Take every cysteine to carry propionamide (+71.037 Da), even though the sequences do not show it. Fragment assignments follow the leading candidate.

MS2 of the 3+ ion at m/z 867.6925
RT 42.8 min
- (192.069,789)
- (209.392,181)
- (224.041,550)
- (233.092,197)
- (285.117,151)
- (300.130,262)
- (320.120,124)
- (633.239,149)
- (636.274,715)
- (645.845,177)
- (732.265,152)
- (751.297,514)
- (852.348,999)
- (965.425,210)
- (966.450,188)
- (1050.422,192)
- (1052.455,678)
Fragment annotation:
ion	m/z
y5	636.274
y6 +D	751.297
y7 +T	852.348
y8 +I	965.425
y9 +S	1052.455
b3 +NGQ	300.130
TM internal	233.092
Leading candidate: NGQTNCYQSYSTMSITDCRETG
Probability: 90%
Other contenders: none
PTMs: only the fixed ones
Elemental formula: C103H161N31O42S3
Intensity explained: 57%
Cleavages seen: 6 of 21
From protein: Ribonuclease pancreatic (RNASE1, P61823)
Position in protein: 93-114
Organism: Bos taurus
Order not shown by the fragments: N1-Q3, T4-M13, C18-G22

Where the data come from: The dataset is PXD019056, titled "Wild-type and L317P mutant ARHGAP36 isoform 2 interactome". The sample derives from Mus musculus. Recorded for this sample: strain: NIH-3T3; material: fibroblast cells; treatment: retroviral transduction of ARHGAP36-LAP; time: 24 hours after transduction; medium: DMEM with 10% calf serum; extract: LAP tandem affinity purification (anti-GFP and S-protein beads), on-bead digest. Protein cleavage by trypsin.